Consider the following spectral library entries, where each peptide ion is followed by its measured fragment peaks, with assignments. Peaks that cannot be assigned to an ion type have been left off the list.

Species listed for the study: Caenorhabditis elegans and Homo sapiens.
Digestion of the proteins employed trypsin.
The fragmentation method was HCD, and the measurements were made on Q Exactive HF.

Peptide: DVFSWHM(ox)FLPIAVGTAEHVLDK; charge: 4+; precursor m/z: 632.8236
183.149 39 LP-28 internal
185.129 2 IA internal
187.108 100 a2
211.144 17 LP internal
215.103 22 b2
237.134 2 HV internal
262.140 8 y2
267.111 2 EH internal
282.181 19 PIA internal
285.101 2 HM(ox) internal
328.187 3 VLD internal
362.172 2 b3
375.224 6 y3
381.250 3 PIAV internal
408.194 2 M(ox)FL internal
411.179 2 SWH internal
437.216 3 AEHV internal
450.587 2 y13(3+)
456.742 2 y8(2+)
465.245 3 HVLD internal
474.289 5 y4
476.251 4 y9-18(2+)
485.253 7 y9(2+)
534.786 4 y10(2+)
545.252 2 HM(ox)FL internal
561.303 2 y11-18(2+)
570.304 5 y11(2+)
590.257 2 b9(2+)
611.354 9 y5
675.373 6 y13(2+)
740.393 5 y6
772.337 2 b6
811.437 7 y7
855.377 2 b7-64
912.481 5 y8
919.372 5 b7
951.490 5 y9-18
969.501 30 y9
1038.447 2 a8
1050.555 2 y10-18
1066.444 6 b8
1068.573 11 y10
1121.596 3 y11-18
1139.606 17 y11
1179.521 3 b9
1252.681 2 y12
1349.735 2 y13
Est. probability: 99%

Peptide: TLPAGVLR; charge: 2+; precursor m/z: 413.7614
70.066 32 Imm-P
72.081 43 Imm-V
74.061 6 a1
86.097 100 Imm-L/I
112.087 7 Imm-R-17
157.109 3 y1-18
158.093 13 y1-17
175.119 65 y1
197.128 5 b2-18
215.140 2 b2
284.198 3 a3
288.203 9 y2
312.192 10 b3
383.231 5 b4
404.756 22 parent-18(2+)
422.241 3 b5-18
440.250 33 b5
444.293 20 y4
515.331 33 y5
Est. probability: 95%

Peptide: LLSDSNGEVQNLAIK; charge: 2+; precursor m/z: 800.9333
129.103 31 y1-18
130.086 21 y1-17
147.113 55 y1
199.181 100 a2
227.176 44 b2
260.197 14 y2
290.097 6 SDS internal
298.140 6 LSD-18 internal
314.207 6 b3
316.150 6 LSD internal
331.234 19 y3
427.230 6 QNLA internal
444.319 10 y4
558.359 18 y5
669.394 6 y6-17
686.422 21 y6
785.491 21 y7
914.526 6 y8
971.553 24 y9
1085.606 10 y10
1172.632 12 y11
1270.628 5 b12
1357.658 6 y13-17
1374.687 31 y13
Est. probability: 99%